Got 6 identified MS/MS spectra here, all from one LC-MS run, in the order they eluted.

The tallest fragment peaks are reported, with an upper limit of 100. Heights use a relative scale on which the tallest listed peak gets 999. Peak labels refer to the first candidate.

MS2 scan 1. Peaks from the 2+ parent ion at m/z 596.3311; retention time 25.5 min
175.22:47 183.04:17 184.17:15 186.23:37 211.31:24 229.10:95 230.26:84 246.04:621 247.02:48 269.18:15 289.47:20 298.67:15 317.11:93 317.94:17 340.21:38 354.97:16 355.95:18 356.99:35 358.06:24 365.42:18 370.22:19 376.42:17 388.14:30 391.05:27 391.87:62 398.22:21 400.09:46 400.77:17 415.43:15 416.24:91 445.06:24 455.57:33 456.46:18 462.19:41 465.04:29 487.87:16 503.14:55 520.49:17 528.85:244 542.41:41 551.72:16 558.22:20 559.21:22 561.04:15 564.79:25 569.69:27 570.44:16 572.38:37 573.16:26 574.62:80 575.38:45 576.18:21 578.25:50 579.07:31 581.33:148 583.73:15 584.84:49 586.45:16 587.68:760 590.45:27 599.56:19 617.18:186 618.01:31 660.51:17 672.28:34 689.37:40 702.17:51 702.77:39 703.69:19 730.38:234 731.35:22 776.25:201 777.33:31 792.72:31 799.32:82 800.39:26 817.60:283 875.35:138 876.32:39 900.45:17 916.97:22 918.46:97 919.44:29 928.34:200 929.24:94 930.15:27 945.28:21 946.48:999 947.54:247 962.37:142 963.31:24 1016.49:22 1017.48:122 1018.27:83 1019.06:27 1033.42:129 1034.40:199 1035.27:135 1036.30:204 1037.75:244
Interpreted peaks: 246.04 [y2+], 462.19 [y4+], 689.37 [y6+], 776.25 [y7+], 875.35 [y8+], 317.11 [b1+], 416.24 [b2+], 503.14 [b3+], 617.18 [b4+], 730.38 [b5+], 946.48 [b7+], 1017.48 [b8+], 229.10 [y2-NH3+], 558.22 [y5-NH3+], 672.28 [y6-NH3+], 398.22 [b2-H2O+], 799.32 [b6-H2O+], 928.34 [b7-H2O+], 388.14 [a2+], 918.46 [a7+], 587.68 [parent-H2O++], 618.01 [b4+ 13C], 731.35 [b5+ 13C], 777.33 [y7+ 13C], 876.32 [y8+ 13C], 929.24 [b7-H2O+ 13C], 947.54 [b7+ 13C]
Peptide call: (+229.16)-SVSNLSEAR
How sure: 99%
Molecular formula: C46[13C]4H87N14[15N]O18; Matched intensity: 56%

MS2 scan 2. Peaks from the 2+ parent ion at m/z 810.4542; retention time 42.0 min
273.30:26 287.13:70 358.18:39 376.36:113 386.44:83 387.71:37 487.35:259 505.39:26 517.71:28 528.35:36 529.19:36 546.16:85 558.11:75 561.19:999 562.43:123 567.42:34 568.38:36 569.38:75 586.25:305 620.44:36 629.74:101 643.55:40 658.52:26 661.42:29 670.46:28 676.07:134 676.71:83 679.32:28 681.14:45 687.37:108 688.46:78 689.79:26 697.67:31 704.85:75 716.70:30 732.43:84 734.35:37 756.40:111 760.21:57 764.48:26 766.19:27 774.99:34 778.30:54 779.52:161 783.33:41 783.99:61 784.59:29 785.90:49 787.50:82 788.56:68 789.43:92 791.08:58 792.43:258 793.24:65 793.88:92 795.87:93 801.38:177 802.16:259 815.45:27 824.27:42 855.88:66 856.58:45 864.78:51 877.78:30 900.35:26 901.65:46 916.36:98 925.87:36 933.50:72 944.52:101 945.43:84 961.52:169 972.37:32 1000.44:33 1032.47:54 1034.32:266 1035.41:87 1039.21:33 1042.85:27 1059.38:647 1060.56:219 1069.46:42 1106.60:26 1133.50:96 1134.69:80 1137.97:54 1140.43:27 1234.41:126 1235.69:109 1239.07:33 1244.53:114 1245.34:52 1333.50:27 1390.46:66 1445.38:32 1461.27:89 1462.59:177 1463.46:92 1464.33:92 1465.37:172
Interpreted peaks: 376.36 [y1+], 561.19 [y3+], 676.07 [y4+], 933.50 [y6+], 1034.32 [y7+], 1133.50 [y8+], 1234.41 [y9+], 1333.50 [y10+], 287.13 [b1+], 487.35 [b3+], 586.25 [b4+], 687.37 [b5+], 815.45 [b6+], 944.52 [b7+], 1059.38 [b8+], 1244.53 [b10+], 568.38 [b4-H2O+], 916.36 [y6-NH3+ or a7+], 801.38 [parent-H2O++], 802.16 [parent-NH3++], 1035.41 [y7+ 13C], 1060.56 [b8+ 13C], 1134.69 [y8+ 13C], 1245.34 [b10+ 13C]
Peptide call: (+229.16)-GVTVTQEDGQK(+229.16)
How sure: 99%
Molecular formula: C63[13C]8H120N16[15N]2O24; Matched intensity: 49%; Protein match: Isoform 3 of Nonsense-mediated mRNA decay factor SMG7 (Smg7, Q5RJH6-3); Organism: Mus musculus

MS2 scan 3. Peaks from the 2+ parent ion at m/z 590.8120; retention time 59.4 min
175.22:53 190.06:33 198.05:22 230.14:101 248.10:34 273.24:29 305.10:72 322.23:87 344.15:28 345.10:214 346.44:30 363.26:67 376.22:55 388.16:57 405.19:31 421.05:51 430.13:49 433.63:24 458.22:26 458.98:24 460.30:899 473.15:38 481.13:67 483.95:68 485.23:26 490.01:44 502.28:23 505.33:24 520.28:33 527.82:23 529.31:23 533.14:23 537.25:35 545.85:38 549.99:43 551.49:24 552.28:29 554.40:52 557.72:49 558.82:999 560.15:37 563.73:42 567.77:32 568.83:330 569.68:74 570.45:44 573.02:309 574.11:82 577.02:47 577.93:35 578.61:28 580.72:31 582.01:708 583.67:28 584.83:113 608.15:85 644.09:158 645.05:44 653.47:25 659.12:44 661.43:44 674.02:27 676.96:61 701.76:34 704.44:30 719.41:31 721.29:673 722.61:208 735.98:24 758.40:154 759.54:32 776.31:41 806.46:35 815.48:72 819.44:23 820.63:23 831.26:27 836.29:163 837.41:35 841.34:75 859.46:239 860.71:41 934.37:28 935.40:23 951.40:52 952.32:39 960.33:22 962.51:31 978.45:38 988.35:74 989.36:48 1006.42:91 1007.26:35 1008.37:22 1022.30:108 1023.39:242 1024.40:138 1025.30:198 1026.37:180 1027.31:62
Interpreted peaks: 322.23 [y2+], 537.25 [y4+], 608.15 [y5+], 721.29 [y6+], 836.29 [y7+], 345.10 [b1+], 460.30 [b2+], 573.02 [b3+], 644.09 [b4+], 758.40 [b5+], 859.46 [b6+], 1006.42 [b7+], 841.34 [b6-H2O+], 988.35 [b7-H2O+], 582.01 [parent-H2O++], 574.11 [b3+ 13C], 645.05 [b4+ 13C], 759.54 [b5+ 13C], 837.41 [y7+ 13C], 1007.26 [b7+ 13C]
Peptide call: (+229.16)-DDLANTFR
How sure: 99%
Molecular formula: C48[13C]4H82N13[15N]O17; Matched intensity: 44%; Protein match: All-trans retinoic acid-induced differentiation factor (Atraid, Q6PGD0); Organism: Mus musculus

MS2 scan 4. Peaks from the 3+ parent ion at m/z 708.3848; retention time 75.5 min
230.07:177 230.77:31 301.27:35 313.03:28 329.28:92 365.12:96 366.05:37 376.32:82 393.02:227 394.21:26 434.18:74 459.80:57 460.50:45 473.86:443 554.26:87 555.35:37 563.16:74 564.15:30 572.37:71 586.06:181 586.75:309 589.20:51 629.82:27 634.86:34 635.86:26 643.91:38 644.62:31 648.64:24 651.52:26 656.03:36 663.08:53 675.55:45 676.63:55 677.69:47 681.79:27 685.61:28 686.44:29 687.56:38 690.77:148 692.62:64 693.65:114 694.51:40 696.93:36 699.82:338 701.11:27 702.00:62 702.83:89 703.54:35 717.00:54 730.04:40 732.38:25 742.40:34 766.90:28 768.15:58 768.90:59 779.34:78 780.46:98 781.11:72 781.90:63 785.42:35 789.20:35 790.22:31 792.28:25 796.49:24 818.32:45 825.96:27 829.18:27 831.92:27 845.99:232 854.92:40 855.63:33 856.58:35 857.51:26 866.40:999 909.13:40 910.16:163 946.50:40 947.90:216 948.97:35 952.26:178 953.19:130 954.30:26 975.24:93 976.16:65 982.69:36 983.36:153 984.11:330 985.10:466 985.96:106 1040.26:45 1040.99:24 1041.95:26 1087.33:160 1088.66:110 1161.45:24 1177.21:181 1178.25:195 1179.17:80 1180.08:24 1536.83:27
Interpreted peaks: 434.18 [y3+], 563.16 [y4+], 952.26 [y7+], 1177.21 [y9+], 866.40 [y12++], 393.02 [b1+], 946.50 [b4+], 473.86 [b4++], 586.75 [b6++], 634.86 [b7++], 975.24 [b12++], 365.12 [a1+], 394.21 [b1+ 13C], 564.15 [y4+ 13C], 953.19 [y7+ 13C]
Peptide call: (+229.16)-YPVK(+229.16)PQPYEEQMR
How sure: 99%
Molecular formula: C91[13C]8H153N21[15N]2O26S; Matched intensity: 32%

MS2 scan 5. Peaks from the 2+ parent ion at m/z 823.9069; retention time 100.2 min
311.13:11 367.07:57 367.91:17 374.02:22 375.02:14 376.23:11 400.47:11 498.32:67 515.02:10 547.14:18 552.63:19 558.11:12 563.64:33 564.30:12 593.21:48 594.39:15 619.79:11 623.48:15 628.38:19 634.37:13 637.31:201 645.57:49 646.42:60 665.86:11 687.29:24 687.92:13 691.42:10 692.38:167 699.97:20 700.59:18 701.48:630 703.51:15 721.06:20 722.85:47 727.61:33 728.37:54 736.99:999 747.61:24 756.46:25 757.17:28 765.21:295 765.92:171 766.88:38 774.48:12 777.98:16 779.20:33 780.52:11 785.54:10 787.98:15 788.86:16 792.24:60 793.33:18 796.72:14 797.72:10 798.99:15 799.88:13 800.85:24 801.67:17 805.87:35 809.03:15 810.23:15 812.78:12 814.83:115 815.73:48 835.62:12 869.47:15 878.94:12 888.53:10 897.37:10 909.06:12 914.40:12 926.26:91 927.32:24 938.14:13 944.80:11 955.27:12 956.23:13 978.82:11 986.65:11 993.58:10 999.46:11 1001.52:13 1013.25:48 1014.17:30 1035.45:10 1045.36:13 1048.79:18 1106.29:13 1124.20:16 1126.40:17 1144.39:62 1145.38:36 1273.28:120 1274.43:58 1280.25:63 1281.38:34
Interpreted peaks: 374.02 [y4+], 721.06 [y7+], 367.07 [b1+], 593.21 [b3+], 692.38 [b4+], 779.20 [b5+], 926.26 [b6+], 1013.25 [b7+], 1144.39 [b8+], 1273.28 [b9+], 637.31 [b9++], 701.48 [b10++], 736.99 [b11++], 765.21 [b12++], 814.83 [parent-H2O++], 367.91 [b1+ 13C], 594.39 [b3+ 13C], 927.32 [b6+ 13C], 1014.17 [b7+ 13C], 1145.38 [b8+ 13C], 1274.43 [b9+ 13C]
Peptide call: (+229.16)-HPEVSFSMEQAGV
How sure: 99%
Molecular formula: C69[13C]4H112N17[15N]O23S; Matched intensity: 65%

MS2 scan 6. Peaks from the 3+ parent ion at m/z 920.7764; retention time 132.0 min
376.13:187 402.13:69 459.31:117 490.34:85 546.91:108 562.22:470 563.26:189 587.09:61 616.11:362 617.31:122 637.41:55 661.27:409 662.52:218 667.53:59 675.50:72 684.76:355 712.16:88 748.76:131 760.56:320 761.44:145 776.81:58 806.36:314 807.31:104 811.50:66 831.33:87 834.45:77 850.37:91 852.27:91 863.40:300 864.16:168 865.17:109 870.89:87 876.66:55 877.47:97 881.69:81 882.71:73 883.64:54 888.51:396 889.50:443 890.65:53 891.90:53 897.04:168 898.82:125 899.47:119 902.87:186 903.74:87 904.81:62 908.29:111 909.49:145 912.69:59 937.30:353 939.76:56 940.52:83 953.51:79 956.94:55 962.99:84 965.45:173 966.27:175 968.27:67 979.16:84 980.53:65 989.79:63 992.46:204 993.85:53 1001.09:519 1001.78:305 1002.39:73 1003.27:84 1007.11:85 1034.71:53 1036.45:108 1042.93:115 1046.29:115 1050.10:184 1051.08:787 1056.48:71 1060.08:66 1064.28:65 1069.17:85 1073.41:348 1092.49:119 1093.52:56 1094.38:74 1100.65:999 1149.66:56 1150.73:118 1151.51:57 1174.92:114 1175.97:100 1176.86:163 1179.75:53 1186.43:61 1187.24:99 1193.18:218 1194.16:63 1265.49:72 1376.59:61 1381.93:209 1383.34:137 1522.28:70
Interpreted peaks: 376.13 [y1+], 562.22 [y2+], 661.27 [y3+], 760.56 [y4+], 831.33 [y5+], 888.51 [y6+], 1149.66 [y8+], 1073.41 [y16++], 1186.43 [y18++], 616.11 [b3+], 850.37 [b5+], 490.34 [b6++], 1092.49 [b7+], 546.91 [b7++], 684.76 [b9++], 748.76 [b10++], 806.36 [b11++], 863.40 [b12++], 937.30 [b13++], 965.45 [b14++], 1001.09 [b15++], 1193.18 [b18++], 1376.59 [y10-NH3+], 563.26 [y2+ 13C], 617.31 [b3+ 13C], 761.44 [y4+ 13C], 1093.52 [b7+ 13C]
Peptide call: (+229.16)-C(+57.02)PEPHEIC(+57.02)DEDNFGAVVWK(+229.16)
How sure: 99%
Molecular formula: C116[13C]8H184N28[15N]2O37S2; Matched intensity: 40%; Protein match: Adhesion G protein-coupled receptor B1 (Adgrb1, Q3UHD1); Organism: Mus musculus

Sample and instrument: Organisms in this study: Homo sapiens and Mus musculus. Recorded for this sample: material: hippocampus; tmt channels: Ubqln2 knockout and wild type littermates mixed; method: TMT10-plex SPS-MS3, Orbitrap Fusion; fraction: 12. The digest was prepared with trypsin. Which fragmentation method? CID. Fragment m/z values are accurate only to about 0.5.